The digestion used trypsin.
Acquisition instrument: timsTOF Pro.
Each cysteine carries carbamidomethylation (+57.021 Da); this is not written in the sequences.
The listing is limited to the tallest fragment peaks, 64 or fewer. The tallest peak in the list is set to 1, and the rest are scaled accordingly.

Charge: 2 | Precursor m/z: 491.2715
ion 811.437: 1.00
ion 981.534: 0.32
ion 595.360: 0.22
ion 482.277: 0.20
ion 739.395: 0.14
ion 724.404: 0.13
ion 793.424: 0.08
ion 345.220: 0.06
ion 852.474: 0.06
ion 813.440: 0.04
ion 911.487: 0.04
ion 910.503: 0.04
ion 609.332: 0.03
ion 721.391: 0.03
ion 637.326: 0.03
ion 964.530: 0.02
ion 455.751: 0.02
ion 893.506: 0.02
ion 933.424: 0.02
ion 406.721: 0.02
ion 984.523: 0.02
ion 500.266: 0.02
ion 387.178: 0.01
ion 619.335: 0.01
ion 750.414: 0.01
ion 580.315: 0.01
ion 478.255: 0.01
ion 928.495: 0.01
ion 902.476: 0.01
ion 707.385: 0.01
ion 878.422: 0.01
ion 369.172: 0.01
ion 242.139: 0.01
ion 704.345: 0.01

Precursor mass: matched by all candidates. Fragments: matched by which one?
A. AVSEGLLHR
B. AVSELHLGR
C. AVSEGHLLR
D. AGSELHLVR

B, which is AVSELHLGR. Matching b and y ions: 5 for A, 10 for B, 5 for C and 2 for D.

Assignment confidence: confident
Fragment assignments: y3 345.220, b4-H2O 369.172, b4 387.178, y8++ 455.751, y4 482.277, b5 500.266, y5 595.360, a6 609.332, b6 637.326, y6-NH3 707.385, y6 724.404, b7 750.414, y7-H2O 793.424, y7 811.437, y8 910.503, precursor 981.534